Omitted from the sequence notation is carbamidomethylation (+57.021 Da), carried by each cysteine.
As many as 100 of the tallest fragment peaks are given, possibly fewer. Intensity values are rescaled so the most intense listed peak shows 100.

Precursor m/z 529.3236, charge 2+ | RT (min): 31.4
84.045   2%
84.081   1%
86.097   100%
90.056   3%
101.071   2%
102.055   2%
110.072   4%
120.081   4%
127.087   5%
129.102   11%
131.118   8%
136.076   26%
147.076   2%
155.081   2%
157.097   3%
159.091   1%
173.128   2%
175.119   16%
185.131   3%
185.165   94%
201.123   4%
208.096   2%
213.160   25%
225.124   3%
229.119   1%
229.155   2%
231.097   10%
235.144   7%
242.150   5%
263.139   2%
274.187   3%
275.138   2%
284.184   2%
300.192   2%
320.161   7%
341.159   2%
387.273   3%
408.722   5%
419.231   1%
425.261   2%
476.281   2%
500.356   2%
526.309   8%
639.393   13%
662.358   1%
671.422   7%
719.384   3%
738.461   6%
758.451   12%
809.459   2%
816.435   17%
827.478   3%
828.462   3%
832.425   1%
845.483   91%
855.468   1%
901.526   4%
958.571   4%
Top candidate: VISSGNLLVR
How sure: 0.99
Next best: none
Theoretical neutral mass: 1056.6291 Da | Backbone bonds with an ion: 8 of 9 | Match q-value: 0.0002 | From protein: inorganic diphosphatase (ppa, Q1D0V7) | Residues: 107-116 | Taxon: Myxococcus xanthus | Observed mass: 1056.633 Da | Residues whose order the peaks leave open: G5-N6
Ions assigned: imm L/I 86.097 | internal IS-CO 173.128 | y1 175.119 | a2 185.165 | internal IS 201.123 | b2 213.160 | y2 274.187 | b3 300.192 | y3 387.273 | y4 500.356 | y6 671.422 | y7 758.451 | y8-H2O 827.478 | y8-NH3 828.462 | y8 845.483 | y9 958.571

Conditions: The sample derives from Myxococcus xanthus DK 1622. Digestion was done with trypsin. The mass spectrometer was Q Exactive.